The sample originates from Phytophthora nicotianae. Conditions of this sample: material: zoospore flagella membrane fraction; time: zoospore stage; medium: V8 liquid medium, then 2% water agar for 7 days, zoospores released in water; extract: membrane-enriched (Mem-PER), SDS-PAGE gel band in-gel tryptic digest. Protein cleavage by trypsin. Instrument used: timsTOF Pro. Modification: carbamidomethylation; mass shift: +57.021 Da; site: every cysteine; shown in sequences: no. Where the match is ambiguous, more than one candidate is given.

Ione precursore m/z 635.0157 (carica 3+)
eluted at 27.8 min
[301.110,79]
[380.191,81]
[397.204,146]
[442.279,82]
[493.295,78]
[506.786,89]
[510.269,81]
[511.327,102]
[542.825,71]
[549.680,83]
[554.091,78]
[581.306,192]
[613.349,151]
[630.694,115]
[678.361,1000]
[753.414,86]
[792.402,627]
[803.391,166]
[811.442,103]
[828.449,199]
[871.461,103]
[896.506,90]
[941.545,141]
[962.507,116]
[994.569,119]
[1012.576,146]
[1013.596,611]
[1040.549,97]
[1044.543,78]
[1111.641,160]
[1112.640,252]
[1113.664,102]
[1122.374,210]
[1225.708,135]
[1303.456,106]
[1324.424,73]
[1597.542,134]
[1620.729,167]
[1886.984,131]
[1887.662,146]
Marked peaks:
b10^2+ 506.786
y4 510.269
y5 581.306
b12^2+ 613.349
y6 678.361
y7 792.402
b8 828.449
b9 941.545
y9 962.507
b10-H2O 994.569
b10 1012.576
b11 1111.641
Interpretation: IKVEDAATLAVNPATAYR (very likely, 90%)
Chemical formula: C84H139N23O27
Precursor error: +2.2 ppm
Explained intensity: 45%